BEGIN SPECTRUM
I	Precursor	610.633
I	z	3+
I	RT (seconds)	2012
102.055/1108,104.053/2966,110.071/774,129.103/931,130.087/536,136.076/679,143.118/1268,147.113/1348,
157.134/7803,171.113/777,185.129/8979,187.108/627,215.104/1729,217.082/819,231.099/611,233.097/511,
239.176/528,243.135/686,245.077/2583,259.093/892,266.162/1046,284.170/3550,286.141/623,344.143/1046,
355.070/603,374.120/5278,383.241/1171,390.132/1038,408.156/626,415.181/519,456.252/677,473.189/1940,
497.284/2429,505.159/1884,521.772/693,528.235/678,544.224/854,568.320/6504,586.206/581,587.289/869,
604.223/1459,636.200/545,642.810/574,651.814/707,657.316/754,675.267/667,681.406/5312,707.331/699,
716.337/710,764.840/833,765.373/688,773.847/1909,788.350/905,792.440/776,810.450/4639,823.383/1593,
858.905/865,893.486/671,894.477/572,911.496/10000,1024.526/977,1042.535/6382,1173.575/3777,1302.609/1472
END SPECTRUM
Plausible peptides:
  LAVDEEMMTEIANVHK	0.99
Calculated mass: 1828.8699 Da
Matched intensity: 92%
Cleavages seen: 15 of 15
From protein: Signal recognition particle protein (ffh, F0RF31)
Location: 194-209
Species: Cellulophaga lytica
Order not fixed by the main ion series: none
Labelled peaks: y1+ = 147.113; y2+ = 284.170; y3+ = 383.241; y4+ = 497.284; y5+ = 568.320; y6+ = 681.406; y7+ = 810.450; y8+ = 911.496; y8++ = 456.252; y9+ = 1042.535; y9++ = 521.772; y10+ = 1173.575; y10++ = 587.289; y11+ = 1302.609; y11++ = 651.814; y12++ = 716.337; y13++ = 773.847; y14++ = 823.383; y15++ = 858.905; b2+ = 185.129; b6+ = 657.316; b7+ = 788.350; y1-H2O+ = 129.103; y1-NH3+ = 130.087; y2-H2O+ = 266.162; y7-H2O+ = 792.440; y8-H2O+ = 893.486; y8-NH3+ = 894.477; y9-H2O+ = 1024.526; y11-H2O++ = 642.810; y12-H2O++ = 707.331; y13-H2O++ = 764.840; a2+ = 157.134; int(AV-CO) = 143.118; int(AV) = 171.113; int(VD-CO) = 187.108; int(VD) = 215.104; int(DE-CO) = 217.082; int(TE) = 231.099; int(MT) = 233.097; int(EI) = 243.135; int(DE) = 245.077; int(EE) = 259.093; int(AVD) = 286.141; int(DEE) = 374.120; int(EEM) = 390.132; int(AVDE) = 415.181; int(VDEE) = 473.189; int(DEEM) = 505.159; imm(E) = 102.055; imm(M) = 104.053; imm(H) = 110.071

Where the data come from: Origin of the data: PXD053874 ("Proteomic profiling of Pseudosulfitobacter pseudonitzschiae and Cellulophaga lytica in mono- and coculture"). Species listed for the study: Cellulophaga lytica and Pseudosulfitobacter pseudonitzschiae. Sample details: material: cells from agar colonies; medium: RMAR agar (1.2% agar). Peptides were generated by digestion with trypsin. Tandem mass spectra were obtained on Orbitrap Exploris 480 by means of HCD fragmentation.